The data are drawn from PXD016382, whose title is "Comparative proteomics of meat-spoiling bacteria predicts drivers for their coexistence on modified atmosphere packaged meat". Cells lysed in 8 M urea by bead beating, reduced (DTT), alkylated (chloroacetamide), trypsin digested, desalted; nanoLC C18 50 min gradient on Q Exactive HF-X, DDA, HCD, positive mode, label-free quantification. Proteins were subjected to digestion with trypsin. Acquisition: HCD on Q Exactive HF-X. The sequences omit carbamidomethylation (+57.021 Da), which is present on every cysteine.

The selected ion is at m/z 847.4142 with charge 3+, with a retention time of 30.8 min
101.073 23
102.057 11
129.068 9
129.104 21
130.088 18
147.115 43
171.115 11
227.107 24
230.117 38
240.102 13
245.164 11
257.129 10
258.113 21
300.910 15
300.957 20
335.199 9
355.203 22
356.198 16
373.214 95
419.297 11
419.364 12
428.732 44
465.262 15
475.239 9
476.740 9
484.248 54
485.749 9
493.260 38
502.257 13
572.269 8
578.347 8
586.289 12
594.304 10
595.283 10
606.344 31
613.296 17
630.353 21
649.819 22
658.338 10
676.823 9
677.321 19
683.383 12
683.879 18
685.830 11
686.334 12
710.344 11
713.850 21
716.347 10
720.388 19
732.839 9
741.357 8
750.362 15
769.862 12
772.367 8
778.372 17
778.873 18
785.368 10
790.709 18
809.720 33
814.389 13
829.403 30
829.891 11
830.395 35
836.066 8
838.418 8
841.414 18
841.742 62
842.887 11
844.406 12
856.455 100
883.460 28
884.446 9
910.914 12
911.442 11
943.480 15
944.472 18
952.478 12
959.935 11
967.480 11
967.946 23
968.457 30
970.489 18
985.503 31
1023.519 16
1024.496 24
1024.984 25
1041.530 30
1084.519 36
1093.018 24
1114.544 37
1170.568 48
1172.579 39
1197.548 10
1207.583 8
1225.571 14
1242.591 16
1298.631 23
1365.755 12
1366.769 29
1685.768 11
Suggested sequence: IGGQHLNYSAEQQEEPEKEPEK
How sure: 99%
Mods: none
Chemical formula: C108H166N30O41
Calculated monoisotopic mass: 2539.1827 Da
Intensity explained: 76%
Cleavages seen: 18 of 21
Measured neutral mass: 2539.221 Da
Stretches of unproven order: G3-Q4, P16-E17, P20-E21
What each peak is: Q immonium 101.073 | E immonium 102.057 | y1-H2O 129.104 | y1-NH3 130.088 | y1 147.115 | b2 171.115 | int. EP 227.107 | int. EQ-CO 230.117 | int. EQ-H2O 240.102 | int. QQ 257.129 | int. EQ 258.113 | y3-H2O 355.203 | b4 356.198 | y3 373.214 | y7++ 428.732 | a5 465.262 | b9-H2O++ 476.740 | y4-H2O 484.248 | b9++ 485.749 | b5 493.260 | y4 502.257 | a6 578.347 | b6 606.344 | y10-NH3++ 613.296 | y5 630.353 | b12++ 649.819 | y11-H2O++ 676.823 | y11-NH3++ 677.321 | y11++ 685.830 | y11++ isotope 686.334 | int. PEKEPE 710.344 | b13++ 713.850 | b7 720.388 | y12-H2O++ 741.357 | y12++ 750.362 | b14-NH3++ 769.862 | b14++ 778.372 | b14++ isotope 778.873 | y20+++ 790.709 | y21+++ 809.720 | y14++ 829.403 | precursor-H2O+++ 841.414 | precursor-NH3+++ 841.742 | b15++ 842.887 | y7 856.455 | b8 883.460 | y15++ 910.914 | b9-H2O 952.478 | y8-H2O 967.480 | y16++ 967.946 | y8-NH3 968.457 | b9 970.489 | y8 985.503 | b10-H2O 1023.519 | y17++ 1024.496 | b10 1041.530 | b19++ 1084.519 | y18++ 1093.018 | y9 1114.544 | b11 1170.568 | b21++ 1197.548 | y10-NH3 1225.571 | y10 1242.591 | b12 1298.631